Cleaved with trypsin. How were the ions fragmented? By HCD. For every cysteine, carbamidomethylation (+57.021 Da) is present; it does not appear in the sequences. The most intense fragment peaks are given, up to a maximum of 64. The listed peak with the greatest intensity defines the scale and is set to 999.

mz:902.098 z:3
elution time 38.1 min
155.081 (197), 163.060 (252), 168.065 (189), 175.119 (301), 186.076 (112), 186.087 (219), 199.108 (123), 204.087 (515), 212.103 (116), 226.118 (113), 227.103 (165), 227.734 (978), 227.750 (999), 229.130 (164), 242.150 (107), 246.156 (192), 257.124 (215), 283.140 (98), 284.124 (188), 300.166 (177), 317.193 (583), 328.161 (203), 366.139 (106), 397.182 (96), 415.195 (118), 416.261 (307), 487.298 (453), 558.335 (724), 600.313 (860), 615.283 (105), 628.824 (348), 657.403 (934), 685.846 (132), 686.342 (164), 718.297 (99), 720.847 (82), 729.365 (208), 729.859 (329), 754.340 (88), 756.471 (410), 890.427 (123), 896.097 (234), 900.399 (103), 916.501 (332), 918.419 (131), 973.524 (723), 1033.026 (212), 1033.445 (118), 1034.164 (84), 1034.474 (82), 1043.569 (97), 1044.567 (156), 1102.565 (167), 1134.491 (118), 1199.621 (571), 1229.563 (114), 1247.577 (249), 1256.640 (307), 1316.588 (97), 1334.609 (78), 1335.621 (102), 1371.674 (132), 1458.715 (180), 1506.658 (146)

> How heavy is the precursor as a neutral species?
Mass (neutral) 2703.272 Da, computed as (m/z − 1.00728) × 3.

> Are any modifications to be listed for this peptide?
No, none to report.

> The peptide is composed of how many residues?
Residues: 29.

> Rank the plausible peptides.
#1 GAGAASSTDSLDTLSNGPEGCVVAAVAAR	99%

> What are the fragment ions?
175.119 → y1 +R
246.156 → y2 +A
317.193 → y3 +A
416.261 → y4 +V
487.298 → y5 +A
558.335 → y6 +A
657.403 → y7 +V
756.471 → y8 +V
916.501 → y9 +C
973.524 → y10 +G
1102.565 → y11 +E
1199.621 → y12 +P
600.313 → y12^2
1256.640 → y13 +G
628.824 → y13^2
685.846 → y14^2 +N
729.365 → y15^2 +S
186.087 → b3 +GAG
257.124 → b4 +A
328.161 → b5 +A
415.195 → b6 +S
718.297 → b9 +STD
918.419 → b11 +SL
1033.445 → b12 +D
1134.491 → b13 +T
1247.577 → b14 +L
1334.609 → b15 +S
229.130 → y2-NH3
300.166 → y3-NH3
720.847 → y15-NH3^2
397.182 → b6-H2O
900.399 → b11-H2O
1229.563 → b14-H2O
1316.588 → b15-H2O
890.427 → a11
896.097 → precursor-H2O^3
155.081 → internal GP
199.108 → internal PE-CO
227.103 → internal PE
242.150 → internal VAA
284.124 → internal GPE
686.342 → y14^2 iso1
1335.621 → b15 iso1

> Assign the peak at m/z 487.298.
The peak at m/z 487.298 is the ion y5, which here means the last 5 residues (AVAAR), charge 1+.

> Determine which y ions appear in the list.
y1, y2, y3, y4, y5, y6, y7, y8, y9, y10, y11, y12, y13, y14 and y15.

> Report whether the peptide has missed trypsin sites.
Zero missed sites.

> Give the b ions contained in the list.
b3, b4, b5, b6, b9, b11, b12, b13, b14 and b15.